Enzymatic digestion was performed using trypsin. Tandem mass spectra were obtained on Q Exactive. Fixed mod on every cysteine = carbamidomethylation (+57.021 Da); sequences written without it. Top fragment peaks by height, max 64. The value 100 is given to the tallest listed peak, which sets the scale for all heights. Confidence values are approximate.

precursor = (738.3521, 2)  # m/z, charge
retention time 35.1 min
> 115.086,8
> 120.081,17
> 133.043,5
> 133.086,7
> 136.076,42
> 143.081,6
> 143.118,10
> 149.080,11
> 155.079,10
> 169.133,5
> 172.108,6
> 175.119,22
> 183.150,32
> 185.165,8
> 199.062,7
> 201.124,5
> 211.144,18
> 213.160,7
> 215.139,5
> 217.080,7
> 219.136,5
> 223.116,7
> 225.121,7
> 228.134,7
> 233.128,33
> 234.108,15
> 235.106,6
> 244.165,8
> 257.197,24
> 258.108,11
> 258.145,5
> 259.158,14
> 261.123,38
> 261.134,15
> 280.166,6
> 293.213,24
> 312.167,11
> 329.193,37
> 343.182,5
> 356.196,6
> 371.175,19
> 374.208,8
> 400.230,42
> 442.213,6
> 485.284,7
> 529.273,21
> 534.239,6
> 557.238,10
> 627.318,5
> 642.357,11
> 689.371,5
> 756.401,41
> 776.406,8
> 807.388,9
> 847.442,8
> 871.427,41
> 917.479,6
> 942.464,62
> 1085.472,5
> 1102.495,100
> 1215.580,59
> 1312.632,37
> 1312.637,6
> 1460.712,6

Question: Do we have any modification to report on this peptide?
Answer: Modifications to report: none.

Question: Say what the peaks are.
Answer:
133.04 → imm. C(cam)
136.08 → imm. Y
175.12 → y1
183.15 → PL-CO internal
211.14 → PL internal
228.13 → NL internal
233.13 → a2
261.12 → b2
312.17 → y3-NH3
329.19 → y3
356.20 → b3-H2O
371.18 → PLC internal
374.21 → b3
400.23 → y4
442.21 → PLCA internal
529.27 → y5
534.24 → b4
557.24 → PLCAD internal
642.36 → y6
756.40 → y7
871.43 → y8
942.46 → y9
1085.47 → y10-NH3
1102.50 → y10
1215.58 → y11
1312.63 → y12

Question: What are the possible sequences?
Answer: YPLCADNLEAPGR
Confidence in the match: 99%
Other contenders: none close

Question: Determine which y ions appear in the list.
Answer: y1, y3, y4, y5, y6, y7, y8, y9, y10, y11 and y12.

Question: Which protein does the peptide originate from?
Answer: Glucose/Sorbosone dehydrogenase domain-containing protein (LOC112275860, A0A2K1IK66, Physcomitrium patens), residues 27 to 39.

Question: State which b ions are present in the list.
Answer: b2, b3 and b4.

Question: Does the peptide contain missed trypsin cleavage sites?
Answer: Missed cleavages: none.